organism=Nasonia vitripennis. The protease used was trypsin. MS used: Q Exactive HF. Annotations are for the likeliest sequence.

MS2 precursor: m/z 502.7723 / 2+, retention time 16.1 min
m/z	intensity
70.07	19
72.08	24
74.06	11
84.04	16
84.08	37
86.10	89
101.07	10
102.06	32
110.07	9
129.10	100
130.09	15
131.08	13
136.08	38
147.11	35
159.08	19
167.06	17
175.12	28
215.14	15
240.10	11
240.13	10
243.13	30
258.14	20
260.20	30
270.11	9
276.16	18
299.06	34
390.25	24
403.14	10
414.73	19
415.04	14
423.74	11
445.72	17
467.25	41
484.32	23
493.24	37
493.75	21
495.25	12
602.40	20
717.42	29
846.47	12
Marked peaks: 72.08 = imm(V) | 84.04 = imm(E-H2O) | 84.08 = imm(K-NH3) | 86.10 = imm(L/I) | 102.06 = imm(E) | 131.08 = a(2) | 159.08 = b(2) | 175.12 = y(1) | 270.11 = b(3)-H2O | 390.25 = y(3) | 403.14 = b(4) | 414.73 = y(7)-H2O++ | 423.74 = y(7)++ | 467.25 = y(8)++ | 602.40 = y(5) | 717.42 = y(6) | 846.47 = y(7)
Proposed peptide: ASEDVLSKR
Match probability: 99%
Chemical formula: C41H73N13O16 | Monoisotopic mass: 1003.5298 Da | Error: +0.2 ppm | Intensity explained: 44% | Protein's organism: Nasonia vitripennis | Measured neutral mass: 1003.530 Da | Residues the ladder does not order: V5-L6, S7-K8